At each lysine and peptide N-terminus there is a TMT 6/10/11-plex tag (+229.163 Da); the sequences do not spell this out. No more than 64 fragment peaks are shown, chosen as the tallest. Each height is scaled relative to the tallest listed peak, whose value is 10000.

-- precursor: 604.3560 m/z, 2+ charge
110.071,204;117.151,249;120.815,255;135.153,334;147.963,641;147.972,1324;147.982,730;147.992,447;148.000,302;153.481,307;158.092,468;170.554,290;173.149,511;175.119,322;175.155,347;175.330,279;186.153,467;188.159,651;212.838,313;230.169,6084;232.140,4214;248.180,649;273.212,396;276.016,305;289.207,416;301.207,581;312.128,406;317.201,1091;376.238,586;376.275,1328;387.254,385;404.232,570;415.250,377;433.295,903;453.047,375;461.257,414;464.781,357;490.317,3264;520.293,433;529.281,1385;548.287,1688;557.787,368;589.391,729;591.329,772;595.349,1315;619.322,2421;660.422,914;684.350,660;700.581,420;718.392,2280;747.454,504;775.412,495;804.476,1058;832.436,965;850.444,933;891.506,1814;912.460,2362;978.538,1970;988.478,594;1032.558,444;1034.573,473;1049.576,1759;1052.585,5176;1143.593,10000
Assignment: SSGSAVGGK - confident, 99%
Modifications: only the fixed ones | Error: +0.0 ppm | Organism: Canis lupus | Order not fixed by the main ion series: none
Annotated peaks:
110.071,204 none;117.151,249 none;120.815,255 none;135.153,334 none;147.963,641 none;147.972,1324 none;147.982,730 none;147.992,447 none;148.000,302 none;153.481,307 none;158.092,468 none;170.554,290 none;173.149,511 none;175.119,322 none;175.155,347 none;175.330,279 none;186.153,467 none;188.159,651 none;212.838,313 none;230.169,6084 whole tag;232.140,4214 none;248.180,649 none;273.212,396 none;276.016,305 none;289.207,416 a1+;301.207,581 none;312.128,406 none;317.201,1091 b1+;376.238,586 a2+;376.275,1328 y1+;387.254,385 none;404.232,570 b2+;415.250,377 none;433.295,903 y2+;453.047,375 none;461.257,414 b3+;464.781,357 none;490.317,3264 y3+;520.293,433 a4+;529.281,1385 none;548.287,1688 b4+;557.787,368 none;589.391,729 y4+;591.329,772 a5+;595.349,1315 p-H2O++;619.322,2421 b5+;660.422,914 y5+;684.350,660 none;700.581,420 none;718.392,2280 b6+;747.454,504 y6+;775.412,495 b7+;804.476,1058 y7+;832.436,965 b8+;850.444,933 none;891.506,1814 y8+;912.460,2362 none;978.538,1970 none;988.478,594 none;1032.558,444 none;1034.573,473 none;1049.576,1759 none;1052.585,5176 none;1143.593,10000 none

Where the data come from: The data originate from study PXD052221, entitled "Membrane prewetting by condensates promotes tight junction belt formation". This one is from Canis lupus familiaris. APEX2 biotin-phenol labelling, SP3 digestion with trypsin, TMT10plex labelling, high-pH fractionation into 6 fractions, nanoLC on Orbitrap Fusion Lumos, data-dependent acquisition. Sample conditions: strain: MDCK-II. The digestion used trypsin. The peptides were measured on Orbitrap Fusion Lumos.